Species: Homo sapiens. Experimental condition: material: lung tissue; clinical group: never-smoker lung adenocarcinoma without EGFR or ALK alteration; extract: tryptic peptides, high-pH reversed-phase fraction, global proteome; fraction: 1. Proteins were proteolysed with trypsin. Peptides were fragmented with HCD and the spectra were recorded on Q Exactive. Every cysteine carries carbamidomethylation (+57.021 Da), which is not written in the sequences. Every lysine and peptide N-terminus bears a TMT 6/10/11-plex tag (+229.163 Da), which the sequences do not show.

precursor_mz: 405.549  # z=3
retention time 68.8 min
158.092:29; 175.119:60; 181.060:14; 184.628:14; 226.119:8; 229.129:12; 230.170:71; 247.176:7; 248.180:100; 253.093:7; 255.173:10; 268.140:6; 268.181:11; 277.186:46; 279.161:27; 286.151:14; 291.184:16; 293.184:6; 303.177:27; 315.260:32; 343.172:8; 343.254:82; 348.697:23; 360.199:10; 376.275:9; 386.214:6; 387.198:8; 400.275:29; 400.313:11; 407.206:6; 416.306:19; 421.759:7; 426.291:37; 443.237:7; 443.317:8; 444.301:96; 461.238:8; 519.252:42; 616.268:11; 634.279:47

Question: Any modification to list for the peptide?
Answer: No, none.

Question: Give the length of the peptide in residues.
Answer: Length: 9 residues.

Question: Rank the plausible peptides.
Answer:
1) LTHDDTGAR, very strong

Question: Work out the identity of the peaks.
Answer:
  175.119 y_1
  303.177 y_3
  519.252 y_5
  634.279 y_6
  343.254 b_1
  444.301 b_2
  291.184 b_3(2+)
  348.697 b_4(2+)
  158.092 y_1-NH3
  229.129 y_2-NH3
  286.151 y_3-NH3
  386.214 y_4-H2O
  387.198 y_4-NH3
  616.268 y_6-H2O
  426.291 b_2-H2O
  315.260 a_1
  416.306 a_2
  253.093 int(HD)
  230.170 tag ion